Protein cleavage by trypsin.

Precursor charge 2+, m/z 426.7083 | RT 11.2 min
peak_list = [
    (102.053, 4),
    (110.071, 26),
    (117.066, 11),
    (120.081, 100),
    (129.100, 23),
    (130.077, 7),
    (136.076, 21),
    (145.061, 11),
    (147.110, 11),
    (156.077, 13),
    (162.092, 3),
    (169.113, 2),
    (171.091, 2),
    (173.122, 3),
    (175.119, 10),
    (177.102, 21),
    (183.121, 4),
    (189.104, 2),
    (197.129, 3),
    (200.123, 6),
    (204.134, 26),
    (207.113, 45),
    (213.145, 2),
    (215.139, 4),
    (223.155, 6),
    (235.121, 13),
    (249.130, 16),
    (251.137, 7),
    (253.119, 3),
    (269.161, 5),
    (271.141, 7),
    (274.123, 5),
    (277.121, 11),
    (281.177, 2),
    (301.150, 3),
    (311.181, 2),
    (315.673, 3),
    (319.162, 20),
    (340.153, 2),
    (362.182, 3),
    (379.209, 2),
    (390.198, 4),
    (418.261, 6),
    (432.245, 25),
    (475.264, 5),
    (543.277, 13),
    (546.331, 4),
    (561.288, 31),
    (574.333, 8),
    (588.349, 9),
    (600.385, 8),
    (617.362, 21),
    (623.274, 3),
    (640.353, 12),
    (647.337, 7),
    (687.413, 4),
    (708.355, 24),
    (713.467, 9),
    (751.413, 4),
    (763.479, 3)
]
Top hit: GSFEIDGK
Reliability: 0.99
Other possibilities: none close
Modified residues: none
Molecular formula: C37H57N9O14
Precursor mass error: -0.5 ppm
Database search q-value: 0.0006
Assigned peaks:
117.066 → a(2)+
120.081 → imm. F
145.061 → b(2)+
147.110 → y(1)+
204.134 → y(2)+
301.150 → y(3)-H2O+
319.162 → y(3)+
432.245 → y(4)+
543.277 → y(5)-H2O+
561.288 → y(5)+
708.355 → y(6)+